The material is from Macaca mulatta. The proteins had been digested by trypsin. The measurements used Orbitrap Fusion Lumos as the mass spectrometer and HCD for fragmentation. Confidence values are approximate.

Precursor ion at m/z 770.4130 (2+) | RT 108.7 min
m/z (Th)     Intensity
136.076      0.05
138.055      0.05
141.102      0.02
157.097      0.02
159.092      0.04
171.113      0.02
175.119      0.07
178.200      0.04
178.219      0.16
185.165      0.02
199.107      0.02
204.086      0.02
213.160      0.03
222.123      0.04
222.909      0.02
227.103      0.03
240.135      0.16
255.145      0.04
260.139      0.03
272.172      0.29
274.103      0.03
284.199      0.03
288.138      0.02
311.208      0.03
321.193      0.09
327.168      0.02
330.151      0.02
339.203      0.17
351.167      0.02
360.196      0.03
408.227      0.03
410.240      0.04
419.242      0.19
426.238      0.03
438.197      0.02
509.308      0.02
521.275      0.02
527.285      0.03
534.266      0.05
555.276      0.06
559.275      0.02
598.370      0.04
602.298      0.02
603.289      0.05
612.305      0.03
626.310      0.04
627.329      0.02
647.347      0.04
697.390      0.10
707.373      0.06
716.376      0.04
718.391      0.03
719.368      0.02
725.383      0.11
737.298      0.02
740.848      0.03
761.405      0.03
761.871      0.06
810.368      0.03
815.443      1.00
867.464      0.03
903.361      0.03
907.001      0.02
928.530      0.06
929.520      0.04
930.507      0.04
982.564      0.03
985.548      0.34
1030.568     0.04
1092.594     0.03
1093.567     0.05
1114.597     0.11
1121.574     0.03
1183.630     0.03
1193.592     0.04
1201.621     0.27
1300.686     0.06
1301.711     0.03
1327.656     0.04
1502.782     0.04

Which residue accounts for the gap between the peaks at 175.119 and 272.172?
gap=97.053; residue=proline (P); residue mass=97.053

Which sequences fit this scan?
(-17.03)-QKVSEGLPALDFPR
Match confidence: 99%

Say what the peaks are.
175.119: y1 +R, 272.172: y2 +P, 419.242: y3 +F, 534.266: y4 +D, 647.347: y5 +L, 718.391: y6 +A, 815.443: y7 +P, 408.227: y7++, 928.530: y8 +L, 985.548: y9 +G, 1114.597: y10 +E, 1201.621: y11 +S, 1300.686: y12 +V, 240.135: b2 +(-17.03)-QK, 339.203: b3 +V, 426.238: b4 +S, 555.276: b5 +E, 612.305: b6 +G, 725.383: b7 +L, 1121.574: b11, 255.145: y2-NH3, 1183.630: y11-H2O, 222.123: b2-H2O, 321.193: b3-H2O, 707.373: b7-H2O, 626.310: b12-NH3++, 311.208: a3, 527.285: a5, 697.390: a7, 761.405: p-H2O++, 171.113: int. GL, 274.103: int. SEG

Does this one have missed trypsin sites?
Yes; the enzyme missed 1, after K2.

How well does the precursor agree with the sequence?
The computed m/z is 770.4119; the error is therefore +1.4 ppm.